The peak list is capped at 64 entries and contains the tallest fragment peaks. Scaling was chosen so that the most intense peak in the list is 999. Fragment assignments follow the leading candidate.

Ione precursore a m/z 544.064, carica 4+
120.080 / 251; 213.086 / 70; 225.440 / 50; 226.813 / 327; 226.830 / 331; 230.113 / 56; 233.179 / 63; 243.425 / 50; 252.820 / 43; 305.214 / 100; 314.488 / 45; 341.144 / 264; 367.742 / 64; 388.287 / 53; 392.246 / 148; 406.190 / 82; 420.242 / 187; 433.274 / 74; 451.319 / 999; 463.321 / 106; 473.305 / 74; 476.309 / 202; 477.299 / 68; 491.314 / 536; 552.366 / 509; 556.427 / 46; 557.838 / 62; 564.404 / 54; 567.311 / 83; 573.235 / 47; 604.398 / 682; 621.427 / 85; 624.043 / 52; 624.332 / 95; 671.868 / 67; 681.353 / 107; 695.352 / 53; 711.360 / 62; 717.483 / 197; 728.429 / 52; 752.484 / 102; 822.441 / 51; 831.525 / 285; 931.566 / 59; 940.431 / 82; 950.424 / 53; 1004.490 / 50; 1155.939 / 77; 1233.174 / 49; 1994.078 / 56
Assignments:
451.319: y1 +K[TMTpro]
552.366: y2 +T
752.484: y4 +SL
671.868: y9²⁺
392.246: b1 +[TMTpro]-S
491.314: b2 +V
604.398: b3 +I
717.483: b4 +L
831.525: b5 +N
367.742: y4-H2O²⁺
473.305: b2-H2O
463.321: a2
213.086: internal PD
341.144: internal PDQ
305.214: tag ion
Shortlist:
- [TMTpro]-SVILNPDQYSSLTK[TMTpro] (confidence 99%)
PTMs: a TMTpro tag on the N-terminus and a TMTpro tag on K14
Elemental formula: C85[13C]14H163N19[15N]4O30
Theoretical neutral mass: 2172.2287 Da
Bonds covered: 8 of 13
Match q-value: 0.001
Protein match: Uncharacterized protein (Bd2436, Q6MKF8)
Taxon: Bdellovibrio bacteriovorus
Observed mass: 2172.227 Da

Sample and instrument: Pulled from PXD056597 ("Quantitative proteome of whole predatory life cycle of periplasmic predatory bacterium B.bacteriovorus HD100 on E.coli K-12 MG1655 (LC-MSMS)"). Organism(s): Bdellovibrio bacteriovorus HD100. The sample: strain: HD100 and K-12 MG1655; material: cell pellet; genotype: wild type; medium: Ca/HEPES buffer. Protease for the digest: trypsin. The mass spectrometer was Orbitrap Fusion Lumos.